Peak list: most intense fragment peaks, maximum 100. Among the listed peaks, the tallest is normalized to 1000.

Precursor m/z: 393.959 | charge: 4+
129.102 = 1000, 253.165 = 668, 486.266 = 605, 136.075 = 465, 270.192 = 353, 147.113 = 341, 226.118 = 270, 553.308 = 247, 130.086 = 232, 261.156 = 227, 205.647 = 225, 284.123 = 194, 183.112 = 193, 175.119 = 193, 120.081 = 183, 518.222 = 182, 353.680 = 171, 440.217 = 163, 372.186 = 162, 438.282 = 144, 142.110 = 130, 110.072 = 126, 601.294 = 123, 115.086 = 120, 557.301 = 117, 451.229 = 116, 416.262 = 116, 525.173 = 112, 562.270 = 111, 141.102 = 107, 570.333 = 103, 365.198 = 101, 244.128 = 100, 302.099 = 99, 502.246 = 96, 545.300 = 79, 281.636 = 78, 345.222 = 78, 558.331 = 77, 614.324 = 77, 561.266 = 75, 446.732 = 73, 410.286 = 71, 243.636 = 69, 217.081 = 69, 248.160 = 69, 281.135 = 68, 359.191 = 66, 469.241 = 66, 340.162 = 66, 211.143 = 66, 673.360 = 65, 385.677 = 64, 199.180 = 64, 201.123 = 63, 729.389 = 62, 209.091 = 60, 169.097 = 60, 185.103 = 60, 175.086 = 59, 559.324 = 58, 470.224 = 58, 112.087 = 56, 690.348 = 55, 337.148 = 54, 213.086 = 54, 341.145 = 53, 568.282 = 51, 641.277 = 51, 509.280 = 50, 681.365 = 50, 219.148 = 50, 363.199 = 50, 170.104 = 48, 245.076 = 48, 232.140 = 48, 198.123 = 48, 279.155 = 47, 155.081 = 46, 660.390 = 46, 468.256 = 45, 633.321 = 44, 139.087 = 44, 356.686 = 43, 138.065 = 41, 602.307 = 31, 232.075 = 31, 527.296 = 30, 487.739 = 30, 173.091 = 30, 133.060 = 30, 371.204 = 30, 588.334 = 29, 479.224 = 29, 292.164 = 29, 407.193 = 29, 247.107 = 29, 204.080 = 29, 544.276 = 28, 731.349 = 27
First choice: IRPADQYKDPQNK 0.99
Modifications: none | Elemental formula: C68H109N21O22 | Backbone bonds with an ion: 9 of 12 | Species: Mus musculus | Observed mass: 1571.807 Da | Stretches of unproven order: I1-R2, P3-A4, P10-Q11
Marked peaks:
- Imm-R-NH3, 112.087
- y(1)-H2O, 129.102
- y(1)-NH3, 130.086
- Imm-Y, 136.075
- y(1), 147.113
- b(3)-H2O 2+, 175.119
- y(4) 2+, 243.636
- y(2)-NH3, 244.128
- b(2)-NH3, 253.165
- y(2), 261.156
- b(2), 270.192
- internal PAD, 284.123
- internal PQN, 340.162
- internal DPQ, 341.145
- y(6)-NH3 2+, 356.686
- y(6) 2+, 365.198
- y(3)-H2O, 371.204
- y(3)-NH3, 372.186
- internal YKD, 407.193
- a(4), 410.286
- b(4), 438.282
- y(7) 2+, 446.732
- y(4)-H2O, 468.256
- y(4)-NH3, 469.241
- y(4), 486.266
- y(8)-NH3 2+, 502.246
- b(9) 2+, 544.276
- b(5), 553.308
- y(5), 601.294
- b(6), 681.365
- y(6), 729.389

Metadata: The sample comes from Mus musculus. Protease: trypsin. Data acquired on Q Exactive Plus.